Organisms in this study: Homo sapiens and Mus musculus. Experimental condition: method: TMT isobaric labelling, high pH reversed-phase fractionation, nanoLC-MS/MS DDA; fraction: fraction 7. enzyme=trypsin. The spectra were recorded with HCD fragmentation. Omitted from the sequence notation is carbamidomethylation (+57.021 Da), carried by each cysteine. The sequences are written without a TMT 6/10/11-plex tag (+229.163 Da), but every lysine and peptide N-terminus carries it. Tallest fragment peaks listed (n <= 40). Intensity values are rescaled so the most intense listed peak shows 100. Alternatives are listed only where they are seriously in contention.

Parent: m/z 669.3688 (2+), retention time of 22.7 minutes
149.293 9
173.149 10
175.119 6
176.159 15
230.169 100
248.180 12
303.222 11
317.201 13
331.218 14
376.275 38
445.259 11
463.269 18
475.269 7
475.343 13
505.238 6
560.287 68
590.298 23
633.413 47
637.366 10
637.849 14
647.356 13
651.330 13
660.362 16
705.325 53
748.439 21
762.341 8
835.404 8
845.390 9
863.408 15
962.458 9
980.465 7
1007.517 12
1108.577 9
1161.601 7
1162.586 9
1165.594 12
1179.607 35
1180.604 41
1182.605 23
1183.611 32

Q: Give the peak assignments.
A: 230.169 cleaved tag | 303.222 a1 | 331.218 b1 | 376.275 y1 | 475.269 b3 | 475.343 y2 | 590.298 b4 | 633.413 y4 | 660.362 p-H2O++ | 705.325 b5 | 748.439 y5 | 762.341 b6 | 845.390 b7-H2O | 962.458 b8 | 1007.517 y8

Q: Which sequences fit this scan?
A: TGSDDGTVK (99%)

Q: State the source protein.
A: U5 small nuclear ribonucleoprotein 40 kDa protein (SNRNP40, Q96DI7, Homo sapiens), residues 169 to 177 (not unique: other genes encoding it, 1).

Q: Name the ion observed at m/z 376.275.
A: mz=376.275; ion=y1; description=the last residue (K), charge 1+

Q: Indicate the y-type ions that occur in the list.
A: y1, y2, y4, y5 and y8.

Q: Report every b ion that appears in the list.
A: b1, b3, b4, b5, b6 and b8.